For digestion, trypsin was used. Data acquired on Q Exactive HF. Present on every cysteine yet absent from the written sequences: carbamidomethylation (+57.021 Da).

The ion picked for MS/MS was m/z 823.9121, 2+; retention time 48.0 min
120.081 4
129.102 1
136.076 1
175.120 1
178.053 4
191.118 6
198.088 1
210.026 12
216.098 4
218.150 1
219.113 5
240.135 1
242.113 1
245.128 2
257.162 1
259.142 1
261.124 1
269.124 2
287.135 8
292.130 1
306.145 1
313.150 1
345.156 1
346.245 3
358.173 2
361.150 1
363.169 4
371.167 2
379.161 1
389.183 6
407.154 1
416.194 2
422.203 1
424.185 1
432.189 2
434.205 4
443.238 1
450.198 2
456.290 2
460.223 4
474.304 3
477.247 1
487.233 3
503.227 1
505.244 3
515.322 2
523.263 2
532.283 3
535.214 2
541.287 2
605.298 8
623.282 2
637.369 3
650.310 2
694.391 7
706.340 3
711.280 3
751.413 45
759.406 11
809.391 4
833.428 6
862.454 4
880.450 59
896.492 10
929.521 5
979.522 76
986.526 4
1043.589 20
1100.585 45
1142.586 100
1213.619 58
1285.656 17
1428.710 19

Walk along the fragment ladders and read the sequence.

For the precursor at m/z 823.9121 in charge state 2+, the neutral mass is 1645.810 Da.

y series, C-terminal end first, starting from the mass of water plus a proton (19.018):
y2 218.150: +199.132 = possibly A + K
y3 346.245: +128.095 = K
y4 474.304: +128.059 = Q
y5 637.369: +163.065 = Y
y6 694.391: +57.022 = G
y7 751.413: +57.022 = G
y8 880.450: +129.037 = E
y9 979.522: +99.072 = V
y10 1142.586: +163.064 = Y
y11 1213.619: +71.033 = A
y ion 1428.710: +215.091 = possibly N + T, or Q + S
Remaining mass between the last y ion and MH+: 218.11 = possibly A + F

b ladder from the N-terminus, baseline proton = 1.007:
b2 219.113: +218.106 = possibly A + F
b3 306.145: +87.032 = S
b4 363.169: +57.024 = G
b5 434.205: +71.036 = A
b6 505.244: +71.039 = A

That gives [gap 218.106]SGAAYVEGGYQK[gap 199.132]; these steps do not settle the rest.

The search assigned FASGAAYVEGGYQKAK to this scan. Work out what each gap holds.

218.106 = FA (calculated 218.106)
199.132 = AK (calculated 199.132)
The peptide's calculated mass is 1645.810 Da.

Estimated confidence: high
Assignments:
m/z 120.08: F immonium
m/z 129.10: y1-H2O
m/z 136.08: Y immonium
m/z 191.12: a2
m/z 198.09: int(ASG-H2O)
m/z 216.10: int(ASG)
m/z 218.15: y2
m/z 219.11: b2
m/z 257.16: int(QK)
m/z 287.14: int(ASGA)
m/z 292.13: int(YQ)
m/z 306.15: b3
m/z 345.16: b4-H2O
m/z 346.25: y3
m/z 363.17: b4
m/z 407.15: int(EGGY)
m/z 416.19: b5-H2O
m/z 434.21: b5
m/z 456.29: y4-H2O
m/z 474.30: y4
m/z 477.25: a6
m/z 487.23: b6-H2O
m/z 505.24: b6
m/z 637.37: y5
m/z 694.39: y6
m/z 706.34: b14-H2O²⁺
m/z 751.41: y7
m/z 880.45: y8
m/z 979.52: y9
m/z 1142.59: y10
m/z 1213.62: y11
m/z 1428.71: y14
Probably co-isolated: GGSASGGAGGGGLGGLGGGVSR, charge 2, m/z 822.90; its peaks: y1 175.12, y6 532.28, y11 929.52, y14 1100.59, y17 1285.66